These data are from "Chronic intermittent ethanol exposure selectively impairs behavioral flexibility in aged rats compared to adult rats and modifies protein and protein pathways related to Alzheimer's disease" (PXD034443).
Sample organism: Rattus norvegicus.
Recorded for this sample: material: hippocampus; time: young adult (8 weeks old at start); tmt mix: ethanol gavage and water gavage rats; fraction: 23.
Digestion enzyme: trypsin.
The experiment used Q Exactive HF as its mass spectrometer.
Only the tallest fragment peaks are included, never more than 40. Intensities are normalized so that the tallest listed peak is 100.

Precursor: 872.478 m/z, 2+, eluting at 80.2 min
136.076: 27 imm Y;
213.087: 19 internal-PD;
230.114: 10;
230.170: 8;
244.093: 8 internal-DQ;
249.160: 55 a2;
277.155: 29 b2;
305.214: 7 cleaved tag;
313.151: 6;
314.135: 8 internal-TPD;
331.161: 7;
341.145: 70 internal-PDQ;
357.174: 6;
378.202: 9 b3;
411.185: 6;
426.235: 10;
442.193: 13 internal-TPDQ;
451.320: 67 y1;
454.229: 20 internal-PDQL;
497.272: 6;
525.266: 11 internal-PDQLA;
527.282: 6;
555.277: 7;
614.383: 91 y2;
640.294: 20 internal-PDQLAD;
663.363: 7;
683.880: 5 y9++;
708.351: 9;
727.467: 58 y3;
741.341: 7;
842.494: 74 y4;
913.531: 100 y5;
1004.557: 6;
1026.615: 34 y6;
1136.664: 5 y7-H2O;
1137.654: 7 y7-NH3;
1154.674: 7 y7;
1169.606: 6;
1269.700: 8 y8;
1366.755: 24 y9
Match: YITPDQLADLYK[+304.2071] (very high)
PTMs: a TMTpro tag on K12
Formula: C75[13C]7H127N15[15N]2O24
Calculated monoisotopic mass: 1742.9415 Da
Explained intensity: 88%
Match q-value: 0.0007
Neutral mass: 1742.941 Da
Order not fixed by the main ion series: Y1-I2